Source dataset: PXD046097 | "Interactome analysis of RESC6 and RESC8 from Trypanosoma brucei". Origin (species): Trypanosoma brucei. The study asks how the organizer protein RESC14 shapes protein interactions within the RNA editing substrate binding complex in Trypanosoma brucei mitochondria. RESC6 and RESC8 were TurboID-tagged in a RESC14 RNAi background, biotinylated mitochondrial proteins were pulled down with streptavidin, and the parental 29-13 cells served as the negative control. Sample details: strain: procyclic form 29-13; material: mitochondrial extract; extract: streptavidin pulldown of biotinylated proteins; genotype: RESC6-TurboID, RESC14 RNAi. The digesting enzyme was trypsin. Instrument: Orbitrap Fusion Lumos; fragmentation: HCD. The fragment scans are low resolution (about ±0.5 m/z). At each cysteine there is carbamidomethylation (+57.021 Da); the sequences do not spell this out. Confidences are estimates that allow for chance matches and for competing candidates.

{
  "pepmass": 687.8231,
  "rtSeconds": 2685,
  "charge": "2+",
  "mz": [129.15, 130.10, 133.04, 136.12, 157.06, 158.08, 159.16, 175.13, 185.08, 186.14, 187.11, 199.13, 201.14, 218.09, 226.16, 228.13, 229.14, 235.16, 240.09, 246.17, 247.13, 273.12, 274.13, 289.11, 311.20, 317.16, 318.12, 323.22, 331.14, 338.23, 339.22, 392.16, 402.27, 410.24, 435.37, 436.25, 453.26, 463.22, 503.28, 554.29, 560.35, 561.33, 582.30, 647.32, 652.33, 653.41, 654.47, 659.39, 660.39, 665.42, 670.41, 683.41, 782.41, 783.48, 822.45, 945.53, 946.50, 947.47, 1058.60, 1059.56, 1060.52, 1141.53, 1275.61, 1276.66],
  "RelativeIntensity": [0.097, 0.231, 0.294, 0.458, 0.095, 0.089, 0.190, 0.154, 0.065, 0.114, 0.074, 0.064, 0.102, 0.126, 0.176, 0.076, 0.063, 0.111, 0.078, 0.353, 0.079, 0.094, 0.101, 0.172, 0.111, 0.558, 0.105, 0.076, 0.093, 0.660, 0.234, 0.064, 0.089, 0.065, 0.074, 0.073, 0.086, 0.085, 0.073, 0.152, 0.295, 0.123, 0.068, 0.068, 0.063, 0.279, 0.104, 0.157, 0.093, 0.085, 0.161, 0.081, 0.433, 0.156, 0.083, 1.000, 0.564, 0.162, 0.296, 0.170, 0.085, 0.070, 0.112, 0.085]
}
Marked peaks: y7 945.53 | y2 338.23 | y7 iso1 946.50 | b3 317.16 | imm. Y 136.12 | y6 782.41 | y8 1058.60 | y5 653.41 | a3 289.11 | y8 iso1 1059.56 | y6 iso1 783.48 | y1 175.13 | y4 554.29 | y10 1275.61 | y5 iso1 654.47 | a2 129.15 | b2 157.06 | a4 402.27 | y3 453.26 | y10 iso1 1276.66 | y3-H2O 435.37
Sequence: VGCIYEVTDYR
How sure: 99%
Theoretical neutral mass: 1373.6286 Da | Precursor mass error: +2.3 ppm | Matched intensity: 53% | Bond coverage: 10 of 10 | Source protein: Piwi-like protein 1 (Tb10.70.5520, Q38C22) | Residues: 393-403 | Organism: Trypanosoma brucei | Neutral mass: 1373.632 Da | Residues whose order the peaks leave open: none